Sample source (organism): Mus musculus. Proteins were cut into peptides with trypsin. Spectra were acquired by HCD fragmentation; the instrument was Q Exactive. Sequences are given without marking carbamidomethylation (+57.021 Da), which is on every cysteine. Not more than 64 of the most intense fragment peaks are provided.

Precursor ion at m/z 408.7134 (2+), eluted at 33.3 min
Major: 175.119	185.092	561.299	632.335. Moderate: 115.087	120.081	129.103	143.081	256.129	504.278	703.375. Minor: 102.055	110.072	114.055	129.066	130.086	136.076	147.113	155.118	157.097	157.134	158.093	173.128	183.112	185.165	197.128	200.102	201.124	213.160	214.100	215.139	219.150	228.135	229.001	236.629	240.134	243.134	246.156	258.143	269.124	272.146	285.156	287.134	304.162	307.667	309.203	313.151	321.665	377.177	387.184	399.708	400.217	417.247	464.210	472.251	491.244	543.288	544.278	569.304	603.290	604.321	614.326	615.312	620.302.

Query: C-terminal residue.
Arginine [R].

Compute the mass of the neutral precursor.
815.412 Da, which is the difference m/z − 1.00728 multiplied by 2.

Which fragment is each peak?
175.119 (y1 +R), 304.162 (y2 +E), 417.247 (y3 +L), 504.278 (y4 +S), 561.299 (y5 +G), 632.335 (y6 +A), 703.375 (y7 +A), 114.055 (b1 +(+42.01)-A), 185.092 (b2 +A), 256.129 (b3 +A), 313.151 (b4 +G), 158.093 (y1-NH3), 287.134 (y2-NH3), 400.217 (y3-NH3), 543.288 (y5-H2O), 544.278 (y5-NH3), 272.146 (y5-H2O++), 614.326 (y6-H2O), 615.312 (y6-NH3), 307.667 (y6-H2O++), 157.097 (a2), 228.135 (a3), 285.156 (a4), 399.708 (p-H2O++), 115.087 (AA-CO internal), 129.066 (AG internal), 143.081 (AA internal), 173.128 (SL-CO internal), 183.112 (SL-H2O internal), 200.102 (AAG internal), 201.124 (SL internal), 215.139 (LE-CO internal), 240.134 (GSL-H2O internal), 243.134 (LE internal), 258.143 (GSL internal), 102.055 (immonium E)

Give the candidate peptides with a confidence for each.
(+42.01)-AAAGSLER (99%)

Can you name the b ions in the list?
b1, b2, b3 and b4.